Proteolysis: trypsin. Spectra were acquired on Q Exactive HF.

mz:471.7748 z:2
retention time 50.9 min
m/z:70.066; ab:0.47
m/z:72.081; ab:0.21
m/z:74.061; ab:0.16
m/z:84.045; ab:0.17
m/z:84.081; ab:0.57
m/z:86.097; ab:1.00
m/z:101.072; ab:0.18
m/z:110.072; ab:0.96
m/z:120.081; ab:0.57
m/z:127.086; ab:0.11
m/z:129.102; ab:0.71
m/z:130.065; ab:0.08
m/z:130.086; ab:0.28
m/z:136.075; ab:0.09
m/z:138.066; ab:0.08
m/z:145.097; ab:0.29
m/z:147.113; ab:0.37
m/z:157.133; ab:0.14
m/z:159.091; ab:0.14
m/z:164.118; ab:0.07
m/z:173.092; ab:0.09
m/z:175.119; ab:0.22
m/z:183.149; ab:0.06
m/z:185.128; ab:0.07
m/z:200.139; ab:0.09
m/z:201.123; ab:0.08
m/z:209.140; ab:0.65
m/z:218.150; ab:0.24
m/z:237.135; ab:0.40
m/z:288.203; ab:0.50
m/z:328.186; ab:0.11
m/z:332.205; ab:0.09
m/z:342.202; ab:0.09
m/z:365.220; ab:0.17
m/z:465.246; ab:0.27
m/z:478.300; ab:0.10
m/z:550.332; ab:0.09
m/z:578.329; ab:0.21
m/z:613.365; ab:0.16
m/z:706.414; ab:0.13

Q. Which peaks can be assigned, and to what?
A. 147.113 = y1 | 218.150 = y2 | 365.220 = y3 | 478.300 = y4 | 706.414 = y6 | 237.135 = b2 | 465.246 = b4 | 578.329 = b5 | 129.102 = y1-H2O | 130.086 = y1-NH3 | 200.139 = y2-H2O | 201.123 = y2-NH3 | 332.205 = b3-H2O | 209.140 = a2 | 550.332 = a5 | 328.186 = internal-VLD | 342.202 = internal-LDI | 72.081 = imm V | 84.081 = imm K-NH3 | 86.097 = imm L/I | 110.072 = imm H | 120.081 = imm F

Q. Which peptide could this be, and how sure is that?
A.
* HVLDIFAK [very high, 99%]

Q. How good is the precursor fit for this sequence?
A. Using the theoretical m/z of 471.7740, one obtains an error of +1.7 ppm.